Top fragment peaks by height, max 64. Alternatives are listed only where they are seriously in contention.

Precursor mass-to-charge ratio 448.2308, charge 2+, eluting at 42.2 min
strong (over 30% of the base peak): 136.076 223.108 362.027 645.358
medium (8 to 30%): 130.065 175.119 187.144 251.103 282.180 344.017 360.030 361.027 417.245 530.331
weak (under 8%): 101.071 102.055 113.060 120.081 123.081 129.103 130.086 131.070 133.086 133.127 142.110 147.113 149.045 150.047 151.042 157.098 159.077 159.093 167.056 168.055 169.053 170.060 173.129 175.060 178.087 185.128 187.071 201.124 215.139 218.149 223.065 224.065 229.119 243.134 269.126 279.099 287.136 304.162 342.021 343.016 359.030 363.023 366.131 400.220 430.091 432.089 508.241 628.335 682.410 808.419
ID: SYDILER
P(correct): 99%
Modified residues: none | Theoretical neutral mass: 894.4447 Da | Share of listed intensity explained: 56% | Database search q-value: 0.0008 | Measured neutral mass: 894.447 Da | Order not shown by the fragments: none
Peak labels:
m/z 175.119: y1
m/z 304.162: y2
m/z 417.245: y3
m/z 530.331: y4
m/z 645.358: y5
m/z 808.419: y6
m/z 251.103: b2
m/z 366.131: b3
m/z 287.136: y2-NH3
m/z 400.220: y3-NH3
m/z 628.335: y5-NH3
m/z 223.108: a2
m/z 201.124: int(DI-CO)
m/z 215.139: int(LE-CO)
m/z 229.119: int(DI)
m/z 243.134: int(LE)
m/z 279.099: int(YD)
m/z 102.055: E immonium
m/z 136.076: Y immonium

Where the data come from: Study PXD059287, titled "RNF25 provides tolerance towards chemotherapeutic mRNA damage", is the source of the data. Sample: Homo sapiens. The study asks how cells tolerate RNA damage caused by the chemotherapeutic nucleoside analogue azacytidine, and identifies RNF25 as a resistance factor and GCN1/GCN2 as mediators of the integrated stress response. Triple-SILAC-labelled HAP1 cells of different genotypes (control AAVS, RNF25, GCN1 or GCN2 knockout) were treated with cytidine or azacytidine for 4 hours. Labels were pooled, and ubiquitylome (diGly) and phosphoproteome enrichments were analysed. Conditions of this sample: strain: HAP1; material: cells; dose: 5 µM; time: 4 hours; extract: diGly (ubiquitin remnant) peptide enrichment. Proteins were proteolysed with trypsin. Recorded with HCD fragmentation (instrument: Q Exactive Plus).